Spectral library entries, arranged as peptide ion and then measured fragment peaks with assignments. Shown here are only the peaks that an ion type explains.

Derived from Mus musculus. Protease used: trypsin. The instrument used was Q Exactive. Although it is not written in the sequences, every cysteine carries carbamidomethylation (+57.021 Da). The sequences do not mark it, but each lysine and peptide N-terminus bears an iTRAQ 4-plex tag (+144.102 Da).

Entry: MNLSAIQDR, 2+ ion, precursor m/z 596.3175
101.07	4	imm(Q)
112.09	4	imm(R-NH3)
145.11	42	whole tag
158.09	12	y1-NH3
175.12	100	y1
228.13	4	internal NL
242.15	5	internal IQ
244.09	4	internal QD
248.15	16	a1
273.12	8	y2-NH3
276.15	21	b1
290.15	24	y2
362.20	4	a2
390.19	31	b2
401.18	14	y3-NH3
418.20	9	y3
475.28	21	a3
503.28	22	b3
514.26	4	y4-NH3
531.29	10	y4
572.30	17	b4-H2O
587.80	5	precursor-NH3++
590.31	14	b4
602.33	22	y5
643.34	22	b5-H2O
661.35	21	b5
689.36	65	y6
774.43	7	b6
802.44	33	y7
899.46	12	y8-NH3
916.48	88	y8
1017.52	4	b8
Confidence: 99%